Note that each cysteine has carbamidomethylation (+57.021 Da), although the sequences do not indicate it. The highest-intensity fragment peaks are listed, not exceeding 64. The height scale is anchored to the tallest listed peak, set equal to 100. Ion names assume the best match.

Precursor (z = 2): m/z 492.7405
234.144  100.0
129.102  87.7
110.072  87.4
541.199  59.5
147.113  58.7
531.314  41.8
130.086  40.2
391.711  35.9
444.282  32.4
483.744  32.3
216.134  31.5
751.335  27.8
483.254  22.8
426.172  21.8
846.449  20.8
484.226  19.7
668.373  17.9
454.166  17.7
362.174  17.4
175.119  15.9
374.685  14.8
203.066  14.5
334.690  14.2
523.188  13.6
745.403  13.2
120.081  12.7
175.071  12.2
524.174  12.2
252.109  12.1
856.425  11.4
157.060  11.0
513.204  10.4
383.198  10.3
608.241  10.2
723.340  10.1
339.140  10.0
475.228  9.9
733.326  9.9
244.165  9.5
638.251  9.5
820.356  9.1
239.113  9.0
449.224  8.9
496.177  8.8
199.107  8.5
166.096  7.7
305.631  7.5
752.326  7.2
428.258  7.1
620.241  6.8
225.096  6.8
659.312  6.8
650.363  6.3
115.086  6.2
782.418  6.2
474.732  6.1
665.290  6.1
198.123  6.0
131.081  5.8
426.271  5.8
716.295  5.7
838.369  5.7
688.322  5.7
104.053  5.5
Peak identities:
y1	147.113
y2	234.144
y4	444.282
y5	531.314
b4	454.166
b5	541.199
b6	638.251
b7	751.335
b8	838.369
y1-18	129.102
y1-17	130.086
y2-18	216.134
y4-18	426.271
b5-18	523.188
b5-17	524.174
b6-18	620.241
b7-18	733.326
b8-18	820.356
a2	225.096
a4	426.172
a5	513.204
a7	723.340
precursor-17^2	484.226
int. DS-28	175.071
int. DS	203.066
Imm-H	110.072
Possible sequences:
#1 HDSNSPISK 75%
#2 none of these 25%

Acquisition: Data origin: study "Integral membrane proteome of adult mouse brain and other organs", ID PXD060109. Sample: Mus musculus. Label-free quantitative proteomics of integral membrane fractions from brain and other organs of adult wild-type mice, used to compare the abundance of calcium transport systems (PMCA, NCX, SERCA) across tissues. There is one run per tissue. The sample: genotype: wild type; material: forebrain; extract: integral membrane fraction (carbonate-extracted); time: adult. Digest: trypsin.